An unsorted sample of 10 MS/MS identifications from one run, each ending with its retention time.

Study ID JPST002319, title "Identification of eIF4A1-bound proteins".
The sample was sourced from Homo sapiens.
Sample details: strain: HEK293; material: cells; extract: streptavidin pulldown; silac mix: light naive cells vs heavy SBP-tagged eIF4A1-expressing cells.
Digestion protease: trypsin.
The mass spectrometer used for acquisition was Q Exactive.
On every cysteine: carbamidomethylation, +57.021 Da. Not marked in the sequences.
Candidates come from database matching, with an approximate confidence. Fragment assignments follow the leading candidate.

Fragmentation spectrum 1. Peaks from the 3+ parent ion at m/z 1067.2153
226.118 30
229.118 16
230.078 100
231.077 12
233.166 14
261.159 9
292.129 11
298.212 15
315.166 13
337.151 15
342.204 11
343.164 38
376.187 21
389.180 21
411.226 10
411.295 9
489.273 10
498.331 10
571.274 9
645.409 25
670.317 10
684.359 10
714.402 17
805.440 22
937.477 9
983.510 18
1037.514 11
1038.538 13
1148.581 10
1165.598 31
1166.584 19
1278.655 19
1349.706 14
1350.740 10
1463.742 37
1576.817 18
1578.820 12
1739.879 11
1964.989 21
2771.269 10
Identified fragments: int. QP = 226.118 | int. ID = 229.118 | b2 = 230.078 | int. LF-CO = 233.166 | int. LF = 261.159 | int. YQ = 292.129 | y2 = 298.212 | a3 = 315.166 | int. IID = 342.204 | b3 = 343.164 | int. DLF = 376.187 | int. YQP = 389.180 | y3 = 411.295 | int. IDLF = 489.273 | b5 = 571.274 | y5 = 645.409 | b6 = 684.359 | y6 = 805.440 | y8 = 1037.514 | y17-NH3(2+) = 1038.538 | y9 = 1165.598 | y10 = 1278.655 | y11 = 1349.706 | y12 = 1463.742 | y13 = 1576.817 | y14 = 1739.879 | y16 = 1964.989
Putative peptide: DNIIDLFLYQPQYLNAIQTMCPHILR[Label:13C(6)15N(4)] (confidence 99%)
tR = 110.1 min

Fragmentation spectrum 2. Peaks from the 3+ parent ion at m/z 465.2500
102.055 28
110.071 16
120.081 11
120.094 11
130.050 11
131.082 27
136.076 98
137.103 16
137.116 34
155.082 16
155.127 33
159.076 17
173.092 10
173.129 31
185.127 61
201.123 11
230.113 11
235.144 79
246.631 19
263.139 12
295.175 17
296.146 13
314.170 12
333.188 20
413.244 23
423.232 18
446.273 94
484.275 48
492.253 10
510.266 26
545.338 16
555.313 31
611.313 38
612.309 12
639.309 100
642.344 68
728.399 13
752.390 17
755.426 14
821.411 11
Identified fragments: imm(E) = 102.055 | int. SA-CO = 131.082 | int. SA = 159.076 | int. IS-CO = 173.129 | y1 = 185.127 | int. IS = 201.123 | int. SAA = 230.113 | b4-H2O(2+) = 246.631 | b2 = 295.175 | y2 = 314.170 | b3 = 423.232 | y4 = 484.275 | b4-H2O = 492.253 | b4 = 510.266 | y5 = 555.313 | a5 = 611.313 | b5 = 639.309 | y6 = 642.344 | b6 = 752.390 | y7 = 755.426 | b7-H2O = 821.411
Putative peptide: R[Label:13C(6)15N(4)]QQSEISAAVER[Label:13C(6)15N(4)] (confidence 99%)
tR = 34.4 min

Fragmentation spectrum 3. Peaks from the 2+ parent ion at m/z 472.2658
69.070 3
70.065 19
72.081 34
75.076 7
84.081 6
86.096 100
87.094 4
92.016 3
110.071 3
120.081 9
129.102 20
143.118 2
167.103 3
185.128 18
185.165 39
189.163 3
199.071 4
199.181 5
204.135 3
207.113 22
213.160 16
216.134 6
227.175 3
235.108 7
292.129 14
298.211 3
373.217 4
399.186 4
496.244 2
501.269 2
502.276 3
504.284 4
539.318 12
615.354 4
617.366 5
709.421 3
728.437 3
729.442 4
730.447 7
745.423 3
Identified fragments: imm(P) = 70.065 | imm(L/I) = 86.096 | imm(F) = 120.081 | y1 = 185.128 | a2 = 207.113 | b2 = 235.108 | b3 = 292.129 | y5 = 539.318 | y7 = 709.421
Putative peptide: SFGLPSIGR[Label:13C(6)15N(4)] (confidence 95%)
tR = 65.5 min

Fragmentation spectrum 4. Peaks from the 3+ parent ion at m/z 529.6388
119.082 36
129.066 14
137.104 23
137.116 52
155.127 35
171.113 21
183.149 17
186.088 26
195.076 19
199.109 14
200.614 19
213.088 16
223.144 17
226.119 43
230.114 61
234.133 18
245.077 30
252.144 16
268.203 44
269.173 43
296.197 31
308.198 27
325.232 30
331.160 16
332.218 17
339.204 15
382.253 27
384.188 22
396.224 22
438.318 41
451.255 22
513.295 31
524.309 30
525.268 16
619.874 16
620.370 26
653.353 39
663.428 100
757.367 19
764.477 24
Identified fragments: y1-H2O = 137.116 | y1 = 155.127 | b2-NH3 = 213.088 | b2 = 230.114 | int. PPL = 308.198 | y3 = 325.232 | b3 = 331.160 | y6(2+) = 332.218 | int. PQL = 339.204 | int. GQTP = 384.188 | int. PLGQ = 396.224 | y4 = 438.318 | b5 = 525.268 | y12-H2O(2+) = 619.874 | y12-NH3(2+) = 620.370 | y6 = 663.428 | y7 = 764.477
Putative peptide: TQTPPLGQTPQLGLK[Label:13C(6)15N(2)] (confidence 99%)
tR = 62.2 min

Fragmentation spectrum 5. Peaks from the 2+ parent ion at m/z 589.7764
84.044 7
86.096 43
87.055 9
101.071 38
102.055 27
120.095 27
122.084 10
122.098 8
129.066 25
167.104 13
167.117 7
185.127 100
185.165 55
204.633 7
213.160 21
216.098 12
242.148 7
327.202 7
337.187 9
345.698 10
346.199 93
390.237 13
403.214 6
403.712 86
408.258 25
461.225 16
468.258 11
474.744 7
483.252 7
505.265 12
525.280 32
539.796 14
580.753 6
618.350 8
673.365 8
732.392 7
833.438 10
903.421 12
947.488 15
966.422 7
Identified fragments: imm(E-H2O) = 84.044 | a2 = 101.071 | imm(E) = 102.055 | b2 = 129.066 | y1-H2O = 167.117 | y1 = 185.127 | y5(2+) = 346.199 | y6(2+) = 403.712 | y7(2+) = 461.225 | y3 = 468.258 | y4 = 525.280
Putative peptide: GAEDDR[Label:13C(6)15N(4)]GPWR[Label:13C(6)15N(4)] (confidence 99%)
tR = 34.1 min

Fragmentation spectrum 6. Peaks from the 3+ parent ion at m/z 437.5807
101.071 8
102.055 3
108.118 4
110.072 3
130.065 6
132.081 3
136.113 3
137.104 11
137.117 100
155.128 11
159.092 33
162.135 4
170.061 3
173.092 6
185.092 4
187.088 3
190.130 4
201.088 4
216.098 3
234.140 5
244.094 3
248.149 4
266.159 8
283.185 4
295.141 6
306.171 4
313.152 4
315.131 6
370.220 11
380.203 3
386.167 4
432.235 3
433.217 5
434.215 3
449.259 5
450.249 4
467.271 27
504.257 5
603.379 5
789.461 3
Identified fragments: imm(Q) = 101.071 | imm(E) = 102.055 | y1-H2O = 137.117 | y1 = 155.128 | imm(W) = 159.092 | y4(2+) = 234.140 | y2-NH3 = 266.159 | y2 = 283.185 | int. PSQ-H2O = 295.141 | int. PSQ = 313.152 | int. AEN = 315.131 | y3 = 370.220 | int. AENA = 386.167 | b4-NH3 = 434.215 | y4-H2O = 449.259 | y4-NH3 = 450.249 | y4 = 467.271 | y5 = 603.379 | y6 = 789.461
Putative peptide: K[Label:13C(6)15N(2)]AENAWK[Label:13C(6)15N(2)]PSQK[Label:13C(6)15N(2)] (confidence 99%)
tR = 22.3 min

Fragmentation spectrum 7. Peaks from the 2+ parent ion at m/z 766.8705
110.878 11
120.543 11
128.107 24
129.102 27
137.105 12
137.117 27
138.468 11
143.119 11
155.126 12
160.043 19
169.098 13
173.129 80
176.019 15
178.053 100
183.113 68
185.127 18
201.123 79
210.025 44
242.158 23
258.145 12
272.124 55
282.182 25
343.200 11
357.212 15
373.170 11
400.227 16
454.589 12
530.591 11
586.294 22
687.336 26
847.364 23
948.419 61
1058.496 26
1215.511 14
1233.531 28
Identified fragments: y1-H2O = 137.117 | y1 = 155.126 | a2 = 173.129 | b2-H2O = 183.113 | b2 = 201.123 | y2 = 242.158 | int. TVG = 258.145 | int. VGD = 272.124 | b3-H2O = 282.182 | y3 = 343.200 | b4 = 357.212 | int. TVGD = 373.170 | y4 = 400.227 | y6 = 586.294 | y7 = 687.336 | y8 = 847.364 | y9 = 948.419 | y12 = 1233.531
Putative peptide: VTVGDITCTGEGTSK[Label:13C(6)15N(2)] (confidence 99%)
tR = 47.8 min

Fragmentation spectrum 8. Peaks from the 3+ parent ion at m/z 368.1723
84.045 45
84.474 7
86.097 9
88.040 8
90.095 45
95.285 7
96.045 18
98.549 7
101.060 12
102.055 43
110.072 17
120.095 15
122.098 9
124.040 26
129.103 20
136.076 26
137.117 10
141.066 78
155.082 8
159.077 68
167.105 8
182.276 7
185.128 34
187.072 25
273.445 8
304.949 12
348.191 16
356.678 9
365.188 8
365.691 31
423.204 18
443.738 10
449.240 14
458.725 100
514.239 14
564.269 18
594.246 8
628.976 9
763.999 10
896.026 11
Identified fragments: imm(E-H2O) = 84.045 | imm(D) = 88.040 | imm(E) = 102.055 | imm(Y) = 136.076 | a2 = 159.077 | y1 = 185.128 | b2 = 187.072 | y2 = 348.191 | y5(2+) = 365.691 | y6(2+) = 423.204 | y3 = 449.240 | y7(2+) = 458.725 | y8-H2O(2+) = 514.239 | y4 = 564.269
Putative peptide: GEADR[Label:13C(6)15N(4)]DTYR[Label:13C(6)15N(4)] (confidence 99%)
tR = 20.0 min

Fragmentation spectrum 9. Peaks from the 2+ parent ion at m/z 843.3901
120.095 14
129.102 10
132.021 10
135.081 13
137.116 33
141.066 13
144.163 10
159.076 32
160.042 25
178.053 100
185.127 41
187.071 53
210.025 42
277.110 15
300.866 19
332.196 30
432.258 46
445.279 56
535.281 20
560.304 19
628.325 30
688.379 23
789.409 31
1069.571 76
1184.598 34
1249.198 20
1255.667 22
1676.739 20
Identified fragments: a2 = 159.076 | y1 = 185.127 | b2 = 187.071 | y2 = 332.196 | y3 = 445.279 | y4 = 560.304 | y11(2+) = 628.325 | y6 = 789.409 | y9 = 1069.571 | y10 = 1184.598
Putative peptide: GEEDADGSK[Label:13C(6)15N(2)]TQDLFR[Label:13C(6)15N(4)] (confidence 99%)
tR = 45.7 min

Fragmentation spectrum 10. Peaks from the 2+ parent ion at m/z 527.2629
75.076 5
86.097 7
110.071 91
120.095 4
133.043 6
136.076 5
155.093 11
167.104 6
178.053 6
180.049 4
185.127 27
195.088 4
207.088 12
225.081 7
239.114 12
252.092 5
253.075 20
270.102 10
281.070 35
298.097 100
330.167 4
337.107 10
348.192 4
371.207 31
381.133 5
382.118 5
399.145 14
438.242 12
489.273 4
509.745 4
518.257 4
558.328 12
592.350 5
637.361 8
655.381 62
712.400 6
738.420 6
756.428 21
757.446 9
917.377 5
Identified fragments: imm(L/I) = 86.097 | imm(H) = 110.071 | a1 = 133.043 | imm(Y) = 136.076 | y1 = 185.127 | int. HT = 239.114 | a2 = 270.102 | b2 = 298.097 | y2 = 348.192 | b3-H2O = 381.133 | b3 = 399.145 | y7-H2O(2+) = 438.242 | precursor-H2O(2+) = 518.257 | y4 = 558.328 | y5 = 655.381 | y6-H2O = 738.420 | y6 = 756.428
Putative peptide: CHTPPLYR[Label:13C(6)15N(4)] (confidence 99%)
tR = 33.8 min